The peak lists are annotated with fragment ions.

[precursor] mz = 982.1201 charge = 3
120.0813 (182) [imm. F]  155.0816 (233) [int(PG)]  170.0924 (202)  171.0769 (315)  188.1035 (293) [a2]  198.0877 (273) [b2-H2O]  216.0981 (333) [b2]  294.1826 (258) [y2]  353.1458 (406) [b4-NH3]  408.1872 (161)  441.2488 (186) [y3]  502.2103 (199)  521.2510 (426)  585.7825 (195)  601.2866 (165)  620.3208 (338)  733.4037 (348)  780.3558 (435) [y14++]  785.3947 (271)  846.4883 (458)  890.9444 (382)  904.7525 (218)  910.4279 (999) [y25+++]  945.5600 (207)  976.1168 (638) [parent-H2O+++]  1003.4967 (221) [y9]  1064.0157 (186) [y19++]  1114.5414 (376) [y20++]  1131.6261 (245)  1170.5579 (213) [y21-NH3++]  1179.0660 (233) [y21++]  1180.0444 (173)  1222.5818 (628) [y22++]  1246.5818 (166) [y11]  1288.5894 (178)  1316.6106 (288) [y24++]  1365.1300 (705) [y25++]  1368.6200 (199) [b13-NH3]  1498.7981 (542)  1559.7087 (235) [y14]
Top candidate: QSPGMSETSNRPIPTDQDSGSLSMFFK
Estimated confidence: 90%
Alternatives: n/a
Molecular formula: C124H194N34O45S2
Monoisotopic mass: 2943.3379 Da
Precursor mass error: +0.2 ppm
Share of listed intensity explained: 60%
Bond coverage: 11 of 26
From protein: Protein transport protein sec16 (SEC16A, A0A8V1A7G0)
Measured neutral mass: 2943.338 Da
Order taken from the database: Q1-S2, G4-M5, S9-I13, P14-D16, Q17-D18, S19-M24, F26-K27

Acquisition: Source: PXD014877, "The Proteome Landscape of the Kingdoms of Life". Sample details: organism: Gallus gallus; fraction: high-pH fraction 7. Cleavage enzyme: trypsin. These are HCD spectra acquired on Q Exactive.